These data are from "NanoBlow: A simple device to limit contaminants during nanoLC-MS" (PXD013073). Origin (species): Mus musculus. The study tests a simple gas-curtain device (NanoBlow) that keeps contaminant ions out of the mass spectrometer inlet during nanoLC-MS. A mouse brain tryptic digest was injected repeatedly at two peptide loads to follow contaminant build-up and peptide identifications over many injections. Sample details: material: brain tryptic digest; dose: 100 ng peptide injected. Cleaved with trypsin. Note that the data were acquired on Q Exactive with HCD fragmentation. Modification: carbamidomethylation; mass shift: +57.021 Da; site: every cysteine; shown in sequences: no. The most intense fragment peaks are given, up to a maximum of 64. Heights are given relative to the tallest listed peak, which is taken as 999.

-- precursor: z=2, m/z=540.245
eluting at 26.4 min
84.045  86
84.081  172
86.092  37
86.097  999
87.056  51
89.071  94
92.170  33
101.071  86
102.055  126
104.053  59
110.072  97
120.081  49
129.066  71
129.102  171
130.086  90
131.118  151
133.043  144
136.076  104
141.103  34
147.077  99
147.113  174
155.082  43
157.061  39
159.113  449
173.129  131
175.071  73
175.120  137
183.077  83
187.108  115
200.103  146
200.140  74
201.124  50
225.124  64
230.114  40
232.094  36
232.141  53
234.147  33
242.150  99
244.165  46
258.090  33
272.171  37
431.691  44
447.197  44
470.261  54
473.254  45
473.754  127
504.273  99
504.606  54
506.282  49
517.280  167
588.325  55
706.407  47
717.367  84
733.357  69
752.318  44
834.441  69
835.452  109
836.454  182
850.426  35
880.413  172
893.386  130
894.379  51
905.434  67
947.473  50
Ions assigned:
m/z 147.11: y1 +K
m/z 517.28: y4 +PCL
m/z 733.36: y6 +SE
m/z 893.39: y7 +C
m/z 447.20: y7 2+
m/z 187.11: b2 +SV
m/z 129.10: y1-H2O
m/z 130.09: y1-NH3
m/z 159.11: a2
m/z 84.05: imm E-H2O
m/z 84.08: imm K-NH3
m/z 86.10: imm L/I
m/z 102.06: imm E
m/z 133.04: imm C(cam)
Proposed peptides:
- SVCSEPCLK (prob. 0.99)
Chemical formula: C43H74N12O16S2
Explained intensity: 45%
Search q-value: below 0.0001
Protein: Metabotropic glutamate receptor 1 (Grm1, P97772)
Organism: Mus musculus
Measured neutral mass: 1078.475 Da